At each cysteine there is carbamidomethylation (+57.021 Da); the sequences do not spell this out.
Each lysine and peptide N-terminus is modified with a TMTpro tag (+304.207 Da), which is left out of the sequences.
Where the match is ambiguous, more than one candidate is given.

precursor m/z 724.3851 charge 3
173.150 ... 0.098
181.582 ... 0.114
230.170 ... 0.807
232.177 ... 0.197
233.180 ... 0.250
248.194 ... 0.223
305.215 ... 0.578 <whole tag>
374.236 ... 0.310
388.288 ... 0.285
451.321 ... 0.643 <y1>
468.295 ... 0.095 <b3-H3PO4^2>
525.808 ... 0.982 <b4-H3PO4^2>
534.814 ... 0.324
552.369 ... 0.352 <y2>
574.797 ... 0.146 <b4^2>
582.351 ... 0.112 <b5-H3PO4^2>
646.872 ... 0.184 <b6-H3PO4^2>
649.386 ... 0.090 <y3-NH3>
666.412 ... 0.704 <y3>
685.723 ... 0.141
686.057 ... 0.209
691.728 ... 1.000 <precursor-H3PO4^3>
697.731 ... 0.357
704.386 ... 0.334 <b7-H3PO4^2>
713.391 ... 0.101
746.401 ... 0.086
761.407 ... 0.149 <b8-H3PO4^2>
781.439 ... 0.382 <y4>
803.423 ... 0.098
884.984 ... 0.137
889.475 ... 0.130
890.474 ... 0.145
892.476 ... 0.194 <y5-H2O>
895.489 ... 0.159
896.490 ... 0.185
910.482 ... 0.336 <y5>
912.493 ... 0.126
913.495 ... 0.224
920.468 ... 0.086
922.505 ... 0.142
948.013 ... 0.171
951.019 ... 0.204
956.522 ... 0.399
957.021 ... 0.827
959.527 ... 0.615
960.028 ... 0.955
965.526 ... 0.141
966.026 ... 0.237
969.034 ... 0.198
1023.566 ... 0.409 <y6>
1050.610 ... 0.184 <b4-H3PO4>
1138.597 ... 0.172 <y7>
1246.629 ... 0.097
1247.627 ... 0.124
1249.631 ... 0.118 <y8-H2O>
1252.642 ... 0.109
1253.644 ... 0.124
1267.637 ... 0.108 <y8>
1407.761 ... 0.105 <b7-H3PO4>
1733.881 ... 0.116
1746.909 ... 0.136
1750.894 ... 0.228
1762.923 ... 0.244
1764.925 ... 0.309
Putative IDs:
1) S[Phospho]KEDIEDNTK (0.99)
Chemical formula: C71[13C]21H155N16[15N]6O34P; Precursor mass error: -0.3 ppm; Intensity explained: 42%; Bond coverage: 8 of 9; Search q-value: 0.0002; Protein match: histone acetyltransferase (PF3D7_0416400, C0H4A7); Organism: Plasmodium falciparum

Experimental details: This sample is of Plasmodium falciparum 3D7 origin. Sample details: strain: 3D7; material: schizonts; treatment: compound 2 for 2 h then washout for 15 min; extract: phosphopeptides (SMOAC TiO2 and Fe-NTA), high pH reversed-phase fraction; tmt mix: PKG-GFP control, pkg T695A and pkg T695E lines (rapamycin treated), 3 biological x 2 technical replicates; fraction: 4. Protease used: trypsin. These are HCD spectra acquired on Orbitrap Eclipse.